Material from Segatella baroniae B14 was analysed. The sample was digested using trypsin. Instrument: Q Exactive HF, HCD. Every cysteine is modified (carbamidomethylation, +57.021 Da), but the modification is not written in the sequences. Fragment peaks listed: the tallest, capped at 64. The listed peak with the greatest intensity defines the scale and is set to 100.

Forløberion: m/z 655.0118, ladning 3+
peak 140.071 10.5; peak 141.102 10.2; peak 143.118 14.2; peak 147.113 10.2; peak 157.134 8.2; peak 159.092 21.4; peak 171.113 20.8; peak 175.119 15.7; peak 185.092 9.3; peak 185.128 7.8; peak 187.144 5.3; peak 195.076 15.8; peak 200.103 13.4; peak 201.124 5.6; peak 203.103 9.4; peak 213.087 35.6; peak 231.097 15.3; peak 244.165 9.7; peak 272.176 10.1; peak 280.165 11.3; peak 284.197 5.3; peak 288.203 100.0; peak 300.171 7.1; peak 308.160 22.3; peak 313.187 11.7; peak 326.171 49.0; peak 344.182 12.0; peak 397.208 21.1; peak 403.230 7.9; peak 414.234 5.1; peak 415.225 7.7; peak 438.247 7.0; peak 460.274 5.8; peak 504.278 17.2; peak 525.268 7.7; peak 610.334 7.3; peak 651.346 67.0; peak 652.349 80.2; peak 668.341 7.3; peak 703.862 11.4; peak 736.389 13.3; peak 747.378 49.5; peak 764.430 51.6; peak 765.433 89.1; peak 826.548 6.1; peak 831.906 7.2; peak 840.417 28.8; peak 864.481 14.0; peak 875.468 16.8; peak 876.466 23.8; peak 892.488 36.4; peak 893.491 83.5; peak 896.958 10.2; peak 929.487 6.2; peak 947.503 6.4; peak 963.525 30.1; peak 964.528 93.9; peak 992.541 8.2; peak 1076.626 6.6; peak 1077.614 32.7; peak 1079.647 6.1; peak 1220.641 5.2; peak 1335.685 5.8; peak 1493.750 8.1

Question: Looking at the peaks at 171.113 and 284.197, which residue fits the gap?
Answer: Delta = 113.084; match: leucine or isoleucine (L/I) (residue mass 113.084).

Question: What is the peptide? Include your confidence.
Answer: VALWSADDLQKFEEAIK
Conf.: 99%

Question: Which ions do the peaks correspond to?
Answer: y1 at 147.113, y4 at 460.274, y6 at 736.389, y7 at 864.481, y8 at 992.541, y10 at 1220.641, y11 at 1335.685, y11++ at 668.341, y12++ at 703.862, y13 at 1493.750, y13++ at 747.378, y14++ at 840.417, y15++ at 896.958, b2 at 171.113, b3 at 284.197, y14-NH3++ at 831.906, b6-H2O at 610.334, a2 at 143.118, imm W at 159.092
Another precursor seems to contribute: ETLAQIFTDIR (2+, m/z 653.85): y1 at 175.119, b2 at 231.097, y2 at 288.203, b3 at 344.182, y3 at 403.230, y4 at 504.278, y5 at 651.346, y6 at 764.430, y7 at 892.488, y8 at 963.525